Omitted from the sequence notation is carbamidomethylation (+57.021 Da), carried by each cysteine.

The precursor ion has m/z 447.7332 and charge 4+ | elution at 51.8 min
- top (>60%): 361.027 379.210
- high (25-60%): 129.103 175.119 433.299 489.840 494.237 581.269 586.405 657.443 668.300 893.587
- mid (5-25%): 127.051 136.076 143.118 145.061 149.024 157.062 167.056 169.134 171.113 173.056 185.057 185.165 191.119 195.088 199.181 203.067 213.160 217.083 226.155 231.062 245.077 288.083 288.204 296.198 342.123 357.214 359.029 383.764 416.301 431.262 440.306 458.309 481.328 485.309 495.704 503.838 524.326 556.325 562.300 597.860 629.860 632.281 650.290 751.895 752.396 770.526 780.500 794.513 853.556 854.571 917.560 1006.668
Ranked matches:
1. LGDDEFGHM(+15.99)LAGILRK | 99%
Calculated mass: 1786.9036 Da
Mass error: +0.1 ppm
Matched intensity: 24%
Bond coverage: 9 of 15
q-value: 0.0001
Precursor neutral mass: 1786.904 Da
Order taken from the database: L1-G2, D4-E5, G7-H8, G12-I13, L14-K16
Annotated peaks:
416.301	y3
586.405	y5
657.443	y6
770.526	y7
917.560	y8
556.325	y10²⁺
629.860	y11²⁺
751.895	y13²⁺
171.113	b2
129.103	y1-H2O
524.326	y10-CH4SO²⁺
597.860	y11-CH4SO²⁺
143.118	a2
752.396	y13²⁺ 13C
Further peaks fit a co-eluting peptide: KLDKPVVLLISSDGFR (4+), giving y1 175.119, b3 357.214, y3 379.210, b4 485.309, y4 494.237, y5 581.269, y6 668.300, b7 780.500, b8 893.587, b9 1006.668

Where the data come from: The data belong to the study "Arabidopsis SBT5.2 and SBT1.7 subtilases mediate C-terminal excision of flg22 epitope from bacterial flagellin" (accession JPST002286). Conditions of this sample: organism: Arabidopsis thaliana; strain: Columbia; material: submerged culture medium; genotype: wild type; medium: B5 liquid medium with 1% sucrose; extract: Lys-C/trypsin digest. The proteins had been digested by trypsin. Instrument used: Q Exactive. Fragmentation used: HCD.